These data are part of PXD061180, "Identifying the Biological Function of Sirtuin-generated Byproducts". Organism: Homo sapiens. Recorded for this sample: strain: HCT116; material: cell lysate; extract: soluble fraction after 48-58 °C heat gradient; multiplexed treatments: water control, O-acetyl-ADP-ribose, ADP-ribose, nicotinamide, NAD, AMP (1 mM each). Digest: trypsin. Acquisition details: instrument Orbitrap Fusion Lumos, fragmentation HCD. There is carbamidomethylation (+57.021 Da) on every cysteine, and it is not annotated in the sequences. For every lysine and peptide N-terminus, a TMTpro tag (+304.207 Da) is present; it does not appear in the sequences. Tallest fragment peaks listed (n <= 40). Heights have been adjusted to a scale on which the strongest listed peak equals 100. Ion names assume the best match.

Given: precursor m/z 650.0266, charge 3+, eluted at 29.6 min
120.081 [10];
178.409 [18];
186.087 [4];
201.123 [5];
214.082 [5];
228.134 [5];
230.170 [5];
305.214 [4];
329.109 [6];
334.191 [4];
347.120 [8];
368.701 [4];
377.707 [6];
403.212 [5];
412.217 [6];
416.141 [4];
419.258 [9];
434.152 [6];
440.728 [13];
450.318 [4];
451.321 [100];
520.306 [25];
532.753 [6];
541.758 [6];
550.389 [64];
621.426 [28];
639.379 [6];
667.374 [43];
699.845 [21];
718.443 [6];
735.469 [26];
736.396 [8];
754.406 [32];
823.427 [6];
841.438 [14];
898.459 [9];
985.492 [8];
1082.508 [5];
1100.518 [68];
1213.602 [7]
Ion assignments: y1 at 451.321, y2 at 550.389, y3 at 621.426, y4 at 735.469, b1 at 419.258, b2 at 520.306, b3 at 667.374, b4 at 754.406, b5 at 841.438, b6 at 898.459, b7 at 985.492, b8 at 1100.518, b9 at 1213.602, y4-NH3 at 718.443, b4-H2O at 736.396, b5-H2O at 823.427, b8-H2O at 1082.508, a3 at 639.379, internal-NA at 186.087, internal-LN at 228.134, internal-SGSD at 347.120, F immonium at 120.081, cleaved tag at 305.214
Peptide call: NTFSSGSDLNAVK
Match probability: 0.99
Not ruled out: none
Chemical formula: C72[13C]14H140N18[15N]4O28
Theoretical neutral mass: 1947.0559 Da
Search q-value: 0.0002
Source protein: Ethylmalonyl-CoA decarboxylase (ECHDC1, Q9NTX5)
Location: 109-121
Precursor neutral mass: 1947.058 Da
Order not fixed by the main ion series: none